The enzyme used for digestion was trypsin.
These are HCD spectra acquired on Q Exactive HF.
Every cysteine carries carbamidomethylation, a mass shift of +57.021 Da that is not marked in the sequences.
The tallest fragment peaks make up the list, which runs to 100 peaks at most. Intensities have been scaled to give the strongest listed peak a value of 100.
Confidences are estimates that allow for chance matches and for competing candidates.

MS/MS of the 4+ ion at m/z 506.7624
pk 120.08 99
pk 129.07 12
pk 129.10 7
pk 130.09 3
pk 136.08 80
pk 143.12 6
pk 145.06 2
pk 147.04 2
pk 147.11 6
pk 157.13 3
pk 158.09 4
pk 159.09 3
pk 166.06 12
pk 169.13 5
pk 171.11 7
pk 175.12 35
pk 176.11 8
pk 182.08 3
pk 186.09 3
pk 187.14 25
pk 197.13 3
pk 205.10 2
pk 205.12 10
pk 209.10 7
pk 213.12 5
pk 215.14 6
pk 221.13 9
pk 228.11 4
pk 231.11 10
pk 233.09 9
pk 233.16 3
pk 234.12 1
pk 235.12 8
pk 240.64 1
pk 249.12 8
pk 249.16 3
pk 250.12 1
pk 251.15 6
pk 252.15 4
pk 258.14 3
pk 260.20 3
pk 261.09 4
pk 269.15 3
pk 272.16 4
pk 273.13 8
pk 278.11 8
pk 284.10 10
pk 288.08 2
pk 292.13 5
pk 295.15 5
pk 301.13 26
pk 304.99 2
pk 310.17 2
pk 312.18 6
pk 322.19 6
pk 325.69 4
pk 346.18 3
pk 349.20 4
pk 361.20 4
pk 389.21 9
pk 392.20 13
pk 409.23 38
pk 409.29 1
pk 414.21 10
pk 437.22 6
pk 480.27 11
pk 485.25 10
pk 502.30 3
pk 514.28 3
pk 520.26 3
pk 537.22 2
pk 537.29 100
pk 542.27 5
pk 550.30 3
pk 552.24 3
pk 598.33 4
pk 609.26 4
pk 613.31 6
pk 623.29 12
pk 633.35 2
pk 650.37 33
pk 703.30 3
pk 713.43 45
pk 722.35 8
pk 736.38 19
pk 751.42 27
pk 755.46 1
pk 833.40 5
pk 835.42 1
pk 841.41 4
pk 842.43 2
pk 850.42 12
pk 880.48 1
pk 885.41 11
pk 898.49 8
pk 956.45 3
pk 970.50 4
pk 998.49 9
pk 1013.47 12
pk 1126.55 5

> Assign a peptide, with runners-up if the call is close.
GAYIHALDN(+0.98)GLFTLGAPHR [very high, 98%]

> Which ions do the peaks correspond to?
120.08 immonium F, 129.07 b2, 136.08 immonium Y, 143.12 internal GL-CO, 158.09 y1-NH3, 171.11 internal GL, 175.12 y1, 187.14 internal TL-CO, 197.13 internal TL-H2O, 205.12 y3 2+, 209.10 internal HA, 215.14 internal TL, 221.13 internal FT-CO, 231.11 internal FT-H2O, 235.12 internal PH, 240.64 y4 2+, 249.12 internal FT, 251.15 internal IH, 269.15 y5 2+, 272.16 internal TLG, 288.08 internal DN(+0.98)G, 292.13 b3, 295.15 y2-NH3, 312.18 y2, 322.19 internal IHA, 325.69 y6 2+, 392.20 y3-NH3, 409.23 y3, 414.21 internal YIH, 437.22 internal HALD, 480.27 y4, 485.25 internal AYIH, 514.28 a5, 520.26 y5-NH3, 537.29 y5, 542.27 b5, 613.31 b6, 633.35 y6-NH3, 650.37 y6, 751.42 y7, 841.41 b8, 880.48 y8-H2O, 898.49 y8, 956.45 b9, 1013.47 b10, 1126.55 b11